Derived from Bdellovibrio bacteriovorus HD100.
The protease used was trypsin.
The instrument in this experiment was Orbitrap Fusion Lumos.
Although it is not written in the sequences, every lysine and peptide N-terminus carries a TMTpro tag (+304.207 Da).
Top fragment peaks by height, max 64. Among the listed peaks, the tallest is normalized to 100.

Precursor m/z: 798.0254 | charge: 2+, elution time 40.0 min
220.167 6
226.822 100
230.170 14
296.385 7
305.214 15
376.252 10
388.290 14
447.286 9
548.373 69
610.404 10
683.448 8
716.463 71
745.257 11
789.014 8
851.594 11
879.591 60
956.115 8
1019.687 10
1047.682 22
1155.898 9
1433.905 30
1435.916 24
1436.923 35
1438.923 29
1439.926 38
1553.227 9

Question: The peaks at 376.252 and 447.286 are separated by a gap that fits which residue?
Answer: It works out to 71.034, which fits alanine (A) (residue mass 71.037).

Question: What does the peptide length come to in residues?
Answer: The peptide has 7 residues.

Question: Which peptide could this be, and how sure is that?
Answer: AAKPAPK - 90%

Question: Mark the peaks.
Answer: cleaved tag = 305.214, b1 = 376.252, b2 = 447.286, y2 = 548.373, y6++ = 610.404, y4 = 716.463, precursor-H2O++ = 789.014, a3 = 851.594, b3 = 879.591, a5 = 1019.687, b5 = 1047.682

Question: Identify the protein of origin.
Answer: Uncharacterized protein (Bd2092, Q6MLC1), residues 25 to 31.